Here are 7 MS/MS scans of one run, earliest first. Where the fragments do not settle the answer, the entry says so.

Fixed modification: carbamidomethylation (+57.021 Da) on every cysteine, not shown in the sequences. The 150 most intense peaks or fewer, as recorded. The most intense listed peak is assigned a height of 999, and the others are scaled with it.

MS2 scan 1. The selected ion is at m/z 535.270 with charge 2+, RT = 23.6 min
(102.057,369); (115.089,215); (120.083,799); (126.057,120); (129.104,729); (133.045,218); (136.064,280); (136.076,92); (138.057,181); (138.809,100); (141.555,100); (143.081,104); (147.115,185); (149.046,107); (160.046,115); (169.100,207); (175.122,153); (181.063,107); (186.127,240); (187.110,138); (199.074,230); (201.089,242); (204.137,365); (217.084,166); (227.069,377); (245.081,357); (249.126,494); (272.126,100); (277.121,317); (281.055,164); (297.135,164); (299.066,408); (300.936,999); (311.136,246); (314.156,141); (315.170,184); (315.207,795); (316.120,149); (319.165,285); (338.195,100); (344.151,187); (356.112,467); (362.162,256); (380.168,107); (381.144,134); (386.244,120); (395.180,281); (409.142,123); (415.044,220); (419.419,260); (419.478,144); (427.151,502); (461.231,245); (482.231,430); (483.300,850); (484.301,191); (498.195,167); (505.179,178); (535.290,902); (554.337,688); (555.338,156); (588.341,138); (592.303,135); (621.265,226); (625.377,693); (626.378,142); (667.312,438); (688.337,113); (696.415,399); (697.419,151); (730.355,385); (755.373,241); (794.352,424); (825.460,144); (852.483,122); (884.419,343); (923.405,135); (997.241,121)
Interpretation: unidentified
Observed mass: 1068.525 Da

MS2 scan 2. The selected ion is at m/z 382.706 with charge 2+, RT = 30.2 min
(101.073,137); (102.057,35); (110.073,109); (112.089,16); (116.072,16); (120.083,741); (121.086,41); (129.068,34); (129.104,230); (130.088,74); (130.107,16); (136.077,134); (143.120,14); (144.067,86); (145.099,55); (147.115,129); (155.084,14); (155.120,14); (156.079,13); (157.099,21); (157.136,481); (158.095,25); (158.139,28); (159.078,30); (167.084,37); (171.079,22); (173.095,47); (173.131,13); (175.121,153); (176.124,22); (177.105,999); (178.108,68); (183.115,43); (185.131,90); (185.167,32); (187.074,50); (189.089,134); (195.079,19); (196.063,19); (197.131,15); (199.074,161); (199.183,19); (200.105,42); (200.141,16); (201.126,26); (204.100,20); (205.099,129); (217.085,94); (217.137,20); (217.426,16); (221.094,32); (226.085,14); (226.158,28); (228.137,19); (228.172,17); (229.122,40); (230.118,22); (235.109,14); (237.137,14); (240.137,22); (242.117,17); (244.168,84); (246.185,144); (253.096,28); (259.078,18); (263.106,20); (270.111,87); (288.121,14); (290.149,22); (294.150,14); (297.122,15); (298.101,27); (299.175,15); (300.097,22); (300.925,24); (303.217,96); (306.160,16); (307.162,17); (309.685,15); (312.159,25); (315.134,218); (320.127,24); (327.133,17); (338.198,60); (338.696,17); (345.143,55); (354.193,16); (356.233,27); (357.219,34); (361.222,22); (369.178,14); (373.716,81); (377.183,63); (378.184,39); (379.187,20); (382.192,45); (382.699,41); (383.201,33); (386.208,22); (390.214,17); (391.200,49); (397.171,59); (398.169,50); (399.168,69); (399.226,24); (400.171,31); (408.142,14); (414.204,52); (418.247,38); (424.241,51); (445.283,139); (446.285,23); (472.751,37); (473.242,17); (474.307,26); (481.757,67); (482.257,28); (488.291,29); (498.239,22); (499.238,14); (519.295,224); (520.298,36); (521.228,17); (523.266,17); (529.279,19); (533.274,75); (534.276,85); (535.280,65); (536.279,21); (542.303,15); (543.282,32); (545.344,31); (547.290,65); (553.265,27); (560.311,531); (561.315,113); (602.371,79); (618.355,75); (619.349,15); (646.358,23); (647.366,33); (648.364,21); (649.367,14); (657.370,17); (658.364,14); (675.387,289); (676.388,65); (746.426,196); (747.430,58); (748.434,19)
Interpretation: unassigned
Observed mass: 763.397 Da

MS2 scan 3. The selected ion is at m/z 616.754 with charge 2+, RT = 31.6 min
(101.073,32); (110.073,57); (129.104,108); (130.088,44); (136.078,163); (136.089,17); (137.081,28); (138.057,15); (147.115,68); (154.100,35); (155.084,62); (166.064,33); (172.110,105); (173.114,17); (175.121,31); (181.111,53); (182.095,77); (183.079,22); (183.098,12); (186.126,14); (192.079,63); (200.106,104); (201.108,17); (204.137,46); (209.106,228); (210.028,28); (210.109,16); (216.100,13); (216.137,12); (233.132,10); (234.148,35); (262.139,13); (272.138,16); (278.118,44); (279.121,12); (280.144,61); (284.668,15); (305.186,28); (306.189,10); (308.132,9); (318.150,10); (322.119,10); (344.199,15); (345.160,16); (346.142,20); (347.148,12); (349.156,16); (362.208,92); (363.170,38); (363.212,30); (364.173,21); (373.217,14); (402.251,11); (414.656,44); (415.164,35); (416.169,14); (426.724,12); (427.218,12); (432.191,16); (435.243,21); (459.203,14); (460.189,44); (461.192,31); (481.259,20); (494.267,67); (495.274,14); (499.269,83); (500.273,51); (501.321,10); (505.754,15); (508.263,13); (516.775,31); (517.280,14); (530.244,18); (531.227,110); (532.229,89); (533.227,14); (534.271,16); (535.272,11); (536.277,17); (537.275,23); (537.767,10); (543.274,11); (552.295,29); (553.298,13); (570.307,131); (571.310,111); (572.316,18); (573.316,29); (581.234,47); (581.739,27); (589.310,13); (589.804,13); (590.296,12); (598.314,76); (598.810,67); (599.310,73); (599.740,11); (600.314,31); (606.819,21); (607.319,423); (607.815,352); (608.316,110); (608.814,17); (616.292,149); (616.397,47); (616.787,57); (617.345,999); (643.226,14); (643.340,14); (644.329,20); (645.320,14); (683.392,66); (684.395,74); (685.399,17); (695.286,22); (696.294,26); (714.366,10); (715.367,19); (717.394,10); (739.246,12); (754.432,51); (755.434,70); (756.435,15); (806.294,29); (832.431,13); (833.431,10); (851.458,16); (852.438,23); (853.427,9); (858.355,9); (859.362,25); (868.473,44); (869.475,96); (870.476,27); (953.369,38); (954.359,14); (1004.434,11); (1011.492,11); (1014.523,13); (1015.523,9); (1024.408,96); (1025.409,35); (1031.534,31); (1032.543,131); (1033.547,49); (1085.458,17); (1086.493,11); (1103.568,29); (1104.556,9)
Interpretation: unidentified
Observed mass: 1231.493 Da

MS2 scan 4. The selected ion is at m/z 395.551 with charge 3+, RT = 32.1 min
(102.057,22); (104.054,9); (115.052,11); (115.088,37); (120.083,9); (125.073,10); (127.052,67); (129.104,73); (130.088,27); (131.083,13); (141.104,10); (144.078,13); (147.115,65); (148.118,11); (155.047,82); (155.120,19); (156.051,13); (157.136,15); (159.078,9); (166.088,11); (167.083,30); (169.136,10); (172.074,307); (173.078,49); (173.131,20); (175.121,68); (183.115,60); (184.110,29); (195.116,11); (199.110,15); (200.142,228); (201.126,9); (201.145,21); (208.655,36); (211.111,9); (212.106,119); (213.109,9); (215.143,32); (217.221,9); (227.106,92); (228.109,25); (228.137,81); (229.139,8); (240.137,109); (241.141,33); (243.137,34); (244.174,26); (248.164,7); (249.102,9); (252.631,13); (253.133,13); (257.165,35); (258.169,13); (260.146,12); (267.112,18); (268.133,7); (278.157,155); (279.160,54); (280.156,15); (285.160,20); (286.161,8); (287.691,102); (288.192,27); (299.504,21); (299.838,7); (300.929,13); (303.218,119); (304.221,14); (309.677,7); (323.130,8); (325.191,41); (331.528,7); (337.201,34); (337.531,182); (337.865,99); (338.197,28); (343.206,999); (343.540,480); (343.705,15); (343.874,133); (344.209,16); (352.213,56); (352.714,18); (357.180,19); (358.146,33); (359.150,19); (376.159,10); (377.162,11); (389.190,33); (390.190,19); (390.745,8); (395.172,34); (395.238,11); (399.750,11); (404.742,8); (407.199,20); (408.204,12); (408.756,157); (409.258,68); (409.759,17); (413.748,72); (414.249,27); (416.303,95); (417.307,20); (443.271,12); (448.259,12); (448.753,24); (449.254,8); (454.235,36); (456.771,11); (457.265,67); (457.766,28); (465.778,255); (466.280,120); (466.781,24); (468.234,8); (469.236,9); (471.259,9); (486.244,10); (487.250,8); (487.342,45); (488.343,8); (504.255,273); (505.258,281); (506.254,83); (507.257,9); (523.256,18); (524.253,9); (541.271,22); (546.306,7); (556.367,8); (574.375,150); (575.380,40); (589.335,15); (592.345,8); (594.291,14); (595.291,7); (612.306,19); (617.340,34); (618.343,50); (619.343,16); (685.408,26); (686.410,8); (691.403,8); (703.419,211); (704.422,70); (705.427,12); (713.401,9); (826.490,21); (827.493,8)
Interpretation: unknown
Observed mass: 1183.631 Da

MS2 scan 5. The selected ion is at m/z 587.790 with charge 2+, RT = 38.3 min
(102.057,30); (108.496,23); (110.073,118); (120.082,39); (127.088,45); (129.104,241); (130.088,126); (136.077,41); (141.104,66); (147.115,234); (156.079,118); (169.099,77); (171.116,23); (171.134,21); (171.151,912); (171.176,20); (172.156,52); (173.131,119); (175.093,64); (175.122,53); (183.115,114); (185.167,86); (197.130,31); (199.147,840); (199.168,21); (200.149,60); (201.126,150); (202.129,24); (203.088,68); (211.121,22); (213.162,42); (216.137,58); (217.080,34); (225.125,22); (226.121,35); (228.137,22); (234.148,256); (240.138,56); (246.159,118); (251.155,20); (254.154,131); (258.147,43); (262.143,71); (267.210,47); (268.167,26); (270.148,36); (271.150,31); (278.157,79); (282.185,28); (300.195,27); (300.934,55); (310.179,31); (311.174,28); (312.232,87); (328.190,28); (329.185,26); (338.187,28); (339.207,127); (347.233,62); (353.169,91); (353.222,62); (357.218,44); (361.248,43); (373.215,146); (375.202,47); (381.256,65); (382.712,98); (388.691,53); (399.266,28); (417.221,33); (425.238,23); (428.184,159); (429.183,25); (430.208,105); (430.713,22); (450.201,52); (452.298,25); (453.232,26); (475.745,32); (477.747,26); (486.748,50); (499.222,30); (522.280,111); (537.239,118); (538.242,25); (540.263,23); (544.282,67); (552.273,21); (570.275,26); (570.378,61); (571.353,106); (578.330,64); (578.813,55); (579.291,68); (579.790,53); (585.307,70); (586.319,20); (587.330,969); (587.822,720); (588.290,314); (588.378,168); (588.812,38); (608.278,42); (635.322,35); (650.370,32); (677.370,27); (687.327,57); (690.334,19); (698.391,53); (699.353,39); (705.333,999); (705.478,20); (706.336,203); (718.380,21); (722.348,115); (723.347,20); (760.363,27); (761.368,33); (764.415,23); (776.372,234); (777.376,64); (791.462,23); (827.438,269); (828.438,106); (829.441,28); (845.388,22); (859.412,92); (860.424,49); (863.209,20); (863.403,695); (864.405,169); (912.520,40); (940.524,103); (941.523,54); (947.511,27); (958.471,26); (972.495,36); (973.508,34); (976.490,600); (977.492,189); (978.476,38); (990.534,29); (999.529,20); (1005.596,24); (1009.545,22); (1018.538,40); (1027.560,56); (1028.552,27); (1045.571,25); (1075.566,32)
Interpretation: AMIHSLMEDK
Chance of being right: 65%
Observed mass: 1173.565 Da
Identified fragments: imm. E at 102.057, imm. H at 110.073, y1-H2O at 129.104, y1-NH3 at 130.088, y1 at 147.115, a2 at 175.093, b2 at 203.088, y2 at 262.143, a4 at 425.238, y7²⁺ at 430.208, y7²⁺ isotope at 430.713, b4 at 453.232, y8-H2O²⁺ at 477.747, y8²⁺ at 486.748, b5 at 540.263, y9²⁺ at 552.273, y5 at 635.322, y6 at 722.348, y6 isotope at 723.347, y7 at 859.412, y8 at 972.495
Probably co-isolated: VVISAPASGDMK/2 at m/z 587.82, with b2 at 199.147, y2 at 278.157, b3 at 312.232, b4 at 399.266, y5 at 537.239, y6 at 608.278, y7 at 705.333, y8 at 776.372, y9 at 863.403, y10 at 976.490, y11 at 1075.566

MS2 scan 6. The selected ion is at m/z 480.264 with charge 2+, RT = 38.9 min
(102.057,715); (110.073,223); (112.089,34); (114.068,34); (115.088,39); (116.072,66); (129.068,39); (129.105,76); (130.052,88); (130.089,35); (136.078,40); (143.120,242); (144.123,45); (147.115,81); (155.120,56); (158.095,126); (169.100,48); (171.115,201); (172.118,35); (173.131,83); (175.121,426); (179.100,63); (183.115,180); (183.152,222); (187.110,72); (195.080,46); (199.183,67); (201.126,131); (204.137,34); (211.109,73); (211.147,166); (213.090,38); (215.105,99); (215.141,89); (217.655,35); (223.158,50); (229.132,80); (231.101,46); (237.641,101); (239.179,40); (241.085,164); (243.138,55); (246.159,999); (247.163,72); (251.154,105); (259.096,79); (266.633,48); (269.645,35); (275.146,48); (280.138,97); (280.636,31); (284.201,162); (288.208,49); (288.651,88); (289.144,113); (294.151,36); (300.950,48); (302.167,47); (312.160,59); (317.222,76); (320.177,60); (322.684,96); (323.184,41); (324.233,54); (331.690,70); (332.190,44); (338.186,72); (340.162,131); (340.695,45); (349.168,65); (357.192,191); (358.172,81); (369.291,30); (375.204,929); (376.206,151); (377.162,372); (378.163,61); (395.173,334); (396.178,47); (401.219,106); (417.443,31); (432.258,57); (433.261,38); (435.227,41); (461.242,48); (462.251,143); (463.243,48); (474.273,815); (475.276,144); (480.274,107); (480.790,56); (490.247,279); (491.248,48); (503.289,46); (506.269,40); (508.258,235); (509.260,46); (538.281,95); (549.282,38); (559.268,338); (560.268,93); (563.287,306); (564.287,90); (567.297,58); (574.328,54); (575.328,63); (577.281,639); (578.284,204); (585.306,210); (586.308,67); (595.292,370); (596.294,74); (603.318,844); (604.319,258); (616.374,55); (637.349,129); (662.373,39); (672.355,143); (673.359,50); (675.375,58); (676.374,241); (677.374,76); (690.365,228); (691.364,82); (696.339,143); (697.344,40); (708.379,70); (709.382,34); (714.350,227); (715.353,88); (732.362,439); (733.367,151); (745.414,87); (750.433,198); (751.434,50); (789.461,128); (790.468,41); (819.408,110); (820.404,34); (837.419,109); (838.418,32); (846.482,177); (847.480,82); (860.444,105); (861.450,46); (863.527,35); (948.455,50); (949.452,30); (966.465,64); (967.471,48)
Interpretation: VDELADGLK
Chance of being right: 85%
Molecular formula: C41H70N10O16 | Observed mass: 958.513 Da
Identified fragments: imm. E at 102.057, y1-H2O at 129.105, y1-NH3 at 130.089, y1 at 147.115, a2 at 187.110, b2 at 215.105, y3 at 317.222, y5 at 503.289, y6 at 616.374, y7 at 745.414, y8 at 860.444, y8 isotope at 861.450
Probably co-isolated: IGLIGASGSGK/2 at m/z 480.29, with b2 at 171.115, y2 at 204.137, b3 at 284.201, y5 at 435.227, y7 at 563.287, y8 at 676.374, y9 at 789.461, y10 at 846.482

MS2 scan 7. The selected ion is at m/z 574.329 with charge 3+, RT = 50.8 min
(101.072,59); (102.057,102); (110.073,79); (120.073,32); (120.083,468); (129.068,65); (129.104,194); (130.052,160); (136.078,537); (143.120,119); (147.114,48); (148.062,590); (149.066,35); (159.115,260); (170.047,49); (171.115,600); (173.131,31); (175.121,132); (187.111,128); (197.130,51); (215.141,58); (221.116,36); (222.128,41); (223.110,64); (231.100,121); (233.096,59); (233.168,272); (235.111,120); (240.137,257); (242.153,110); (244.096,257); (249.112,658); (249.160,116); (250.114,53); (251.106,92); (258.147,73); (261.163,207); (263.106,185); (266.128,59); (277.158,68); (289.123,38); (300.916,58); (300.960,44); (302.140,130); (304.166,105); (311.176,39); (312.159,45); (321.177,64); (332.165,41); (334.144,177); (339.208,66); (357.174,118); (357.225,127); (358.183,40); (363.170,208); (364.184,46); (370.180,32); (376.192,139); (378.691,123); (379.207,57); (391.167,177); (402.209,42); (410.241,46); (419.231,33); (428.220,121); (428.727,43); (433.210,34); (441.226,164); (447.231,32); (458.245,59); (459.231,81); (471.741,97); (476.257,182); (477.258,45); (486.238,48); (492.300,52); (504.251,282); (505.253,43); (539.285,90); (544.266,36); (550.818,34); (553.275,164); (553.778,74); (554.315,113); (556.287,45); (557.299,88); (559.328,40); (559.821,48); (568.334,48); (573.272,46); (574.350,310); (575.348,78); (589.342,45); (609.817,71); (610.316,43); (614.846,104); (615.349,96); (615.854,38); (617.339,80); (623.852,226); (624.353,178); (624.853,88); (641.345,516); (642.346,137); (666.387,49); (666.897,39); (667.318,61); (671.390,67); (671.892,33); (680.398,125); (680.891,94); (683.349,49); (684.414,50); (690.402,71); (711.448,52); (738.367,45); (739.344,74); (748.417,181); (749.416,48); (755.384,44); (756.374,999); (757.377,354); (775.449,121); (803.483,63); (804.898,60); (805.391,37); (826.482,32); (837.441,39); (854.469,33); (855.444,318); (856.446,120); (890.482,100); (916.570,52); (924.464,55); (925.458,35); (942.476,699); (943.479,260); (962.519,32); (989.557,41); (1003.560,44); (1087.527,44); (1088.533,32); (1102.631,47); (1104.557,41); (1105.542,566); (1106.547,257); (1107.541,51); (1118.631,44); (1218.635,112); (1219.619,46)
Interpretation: EKVAEPTLIHQIITE
Chance of being right: 95%
Molecular formula: C77H129N19O25 | Observed mass: 1719.965 Da
Identified fragments: imm. Q at 101.072, a1 at 102.057, imm. H at 110.073, y1-H2O at 130.052, y1 at 148.062, y1 isotope at 149.066, y2-H2O at 231.100, b2-H2O at 240.137, y2 at 249.112, y2 isotope at 250.114, b2 at 258.147, b3-H2O at 339.208, b4-H2O at 410.241, b5-H2O at 539.285, b10-H2O²⁺ at 550.818, b5 at 557.299, b10²⁺ at 559.821, b11-H2O²⁺ at 614.846, b11-H2O²⁺ isotope at 615.349, b11-H2O²⁺ 2nd isotope at 615.854, b11²⁺ at 623.852, b11²⁺ isotope at 624.353, b11²⁺ 2nd isotope at 624.853, b12-H2O²⁺ at 671.390, b12-H2O²⁺ isotope at 671.892, b12²⁺ at 680.398, b10 at 1118.631

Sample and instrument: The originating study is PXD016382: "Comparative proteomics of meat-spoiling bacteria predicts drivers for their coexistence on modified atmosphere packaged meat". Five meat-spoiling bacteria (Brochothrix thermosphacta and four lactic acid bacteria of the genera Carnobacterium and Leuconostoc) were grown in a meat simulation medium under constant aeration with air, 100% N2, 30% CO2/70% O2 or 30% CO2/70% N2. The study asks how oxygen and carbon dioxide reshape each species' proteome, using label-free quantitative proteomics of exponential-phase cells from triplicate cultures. Recorded for this sample: material: bacterial cells; medium: meat simulation medium; time: exponential growth phase. The protein sample was treated with trypsin for digestion. Spectra were acquired by HCD fragmentation; the instrument was Q Exactive HF-X.